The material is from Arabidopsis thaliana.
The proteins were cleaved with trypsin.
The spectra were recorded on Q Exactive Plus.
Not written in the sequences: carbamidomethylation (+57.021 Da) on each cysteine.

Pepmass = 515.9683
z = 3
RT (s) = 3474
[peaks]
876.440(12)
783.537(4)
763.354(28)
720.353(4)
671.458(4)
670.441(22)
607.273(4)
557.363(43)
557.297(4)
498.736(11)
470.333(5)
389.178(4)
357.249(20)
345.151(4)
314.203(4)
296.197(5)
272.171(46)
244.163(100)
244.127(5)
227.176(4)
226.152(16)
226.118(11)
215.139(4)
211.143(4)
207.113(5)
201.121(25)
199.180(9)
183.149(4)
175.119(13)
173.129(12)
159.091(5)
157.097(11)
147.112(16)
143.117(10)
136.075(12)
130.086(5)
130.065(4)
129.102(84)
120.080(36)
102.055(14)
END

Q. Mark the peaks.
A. 102.055 (imm(E)), 120.080 (imm(F)), 129.102 (a2), 130.086 (y1-17), 147.112 (y1), 157.097 (b2), 173.129 (int(LS-28)), 183.149 (int(LP-28)), 199.180 (int(LL-28)), 201.121 (int(LS)), 211.143 (int(LP)), 226.152 (y2-18), 227.176 (int(LL)), 244.127 (b5^2), 244.163 (y2), 296.197 (int(LLS-18)), 314.203 (int(LLS)), 357.249 (y3), 470.333 (y4), 557.363 (y5), 670.441 (y6), 763.354 (b7), 783.537 (y7), 876.440 (b8)

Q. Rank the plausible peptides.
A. GVDKSFELLSLLPK
Posterior probability: 0.99
Competing matches: none found